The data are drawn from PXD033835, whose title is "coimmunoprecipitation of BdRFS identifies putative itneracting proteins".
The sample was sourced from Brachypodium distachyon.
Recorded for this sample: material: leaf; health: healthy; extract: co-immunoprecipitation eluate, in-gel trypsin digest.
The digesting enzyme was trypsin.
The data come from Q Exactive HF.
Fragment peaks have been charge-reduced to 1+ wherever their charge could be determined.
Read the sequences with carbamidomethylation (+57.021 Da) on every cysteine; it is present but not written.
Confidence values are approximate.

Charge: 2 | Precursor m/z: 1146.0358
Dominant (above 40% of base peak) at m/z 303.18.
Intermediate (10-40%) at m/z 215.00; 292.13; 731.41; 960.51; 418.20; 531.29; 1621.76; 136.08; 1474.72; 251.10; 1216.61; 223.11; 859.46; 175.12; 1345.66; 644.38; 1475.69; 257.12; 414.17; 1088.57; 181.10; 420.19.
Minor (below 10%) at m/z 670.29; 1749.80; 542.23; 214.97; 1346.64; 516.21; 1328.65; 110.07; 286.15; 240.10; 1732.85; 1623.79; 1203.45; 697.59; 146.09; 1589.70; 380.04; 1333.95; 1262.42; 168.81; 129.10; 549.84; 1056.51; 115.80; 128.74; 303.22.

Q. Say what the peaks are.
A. 175.12: y1 +R, 303.18: y2 +Q, 418.20: y3 +D, 531.29: y4 +L, 644.38: y5 +L, 731.41: y6 +S, 859.46: y7 +Q, 960.51: y8 +T, 1088.57: y9 +Q, 1216.61: y10 +Q, 1345.66: y11 +E, 1474.72: y12 +E, 1621.76: y13 +F, 251.10: b2 +SY, 414.17: b3 +Y, 542.23: b4 +Q, 670.29: b5 +Q, 286.15: y2-NH3, 1328.65: y11-NH3, 1732.85: y14-NH3, 223.11: a2, 257.12: internal QQ, 292.13: internal YQ, 420.19: internal YQQ, 136.08: Y immonium

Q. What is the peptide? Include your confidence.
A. SYYQQFEEQQTQSLLDQR
Certainty: 99%

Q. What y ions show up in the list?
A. y1, y2, y3, y4, y5, y6, y7, y8, y9, y10, y11, y12 and y13.

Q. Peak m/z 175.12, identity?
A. mz=175.12; ion=y1; description=the last residue (R), charge 1+